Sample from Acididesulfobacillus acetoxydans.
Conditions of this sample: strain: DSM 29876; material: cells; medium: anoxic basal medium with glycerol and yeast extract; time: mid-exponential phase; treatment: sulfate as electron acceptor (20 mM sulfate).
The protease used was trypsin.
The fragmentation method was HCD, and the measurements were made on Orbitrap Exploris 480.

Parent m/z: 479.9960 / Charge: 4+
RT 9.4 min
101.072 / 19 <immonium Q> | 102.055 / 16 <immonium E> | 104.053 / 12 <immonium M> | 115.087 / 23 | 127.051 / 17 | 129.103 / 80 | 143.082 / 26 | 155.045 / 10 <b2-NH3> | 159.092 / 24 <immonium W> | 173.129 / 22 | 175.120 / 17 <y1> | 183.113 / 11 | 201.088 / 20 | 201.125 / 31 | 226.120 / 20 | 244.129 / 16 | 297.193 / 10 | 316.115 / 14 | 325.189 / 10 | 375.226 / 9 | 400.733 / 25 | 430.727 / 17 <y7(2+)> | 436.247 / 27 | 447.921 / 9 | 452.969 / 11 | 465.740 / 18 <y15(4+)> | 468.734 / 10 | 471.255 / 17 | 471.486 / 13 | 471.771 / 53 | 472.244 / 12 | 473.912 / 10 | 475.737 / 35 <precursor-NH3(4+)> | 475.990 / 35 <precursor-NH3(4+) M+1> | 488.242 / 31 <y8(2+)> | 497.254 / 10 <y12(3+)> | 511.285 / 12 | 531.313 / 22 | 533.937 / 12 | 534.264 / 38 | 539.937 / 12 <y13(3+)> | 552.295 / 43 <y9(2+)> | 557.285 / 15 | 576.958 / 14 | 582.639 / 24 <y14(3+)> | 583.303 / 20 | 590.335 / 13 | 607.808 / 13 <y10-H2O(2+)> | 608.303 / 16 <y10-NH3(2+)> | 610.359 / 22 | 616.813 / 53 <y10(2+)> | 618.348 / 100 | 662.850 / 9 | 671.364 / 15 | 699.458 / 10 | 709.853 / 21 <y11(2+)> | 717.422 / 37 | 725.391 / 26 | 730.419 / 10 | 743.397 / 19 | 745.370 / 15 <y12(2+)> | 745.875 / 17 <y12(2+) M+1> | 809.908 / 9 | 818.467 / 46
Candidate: GNKQAWEKDRQMAQAR
Est. probability: 0.99
Formula: C79H129N29O25S
Error: +5.9 ppm
Backbone bonds with an ion: 10 of 15
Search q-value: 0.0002
Protein: Phosphomethylpyrimidine synthase (DEACI_0775, A0A8S0Y1Z0)
Protein's organism: Acididesulfobacillus acetoxydans
Precursor neutral mass: 1915.955 Da
Order not fixed by the main ion series: R10-A15
Probable co-eluting peptide: AATVSGVVEK/2 at m/z 480.77, with 143.082 (b2), 244.129 (b3), 375.226 (y3), 531.313 (y5), 618.348 (y6), 818.467 (y8)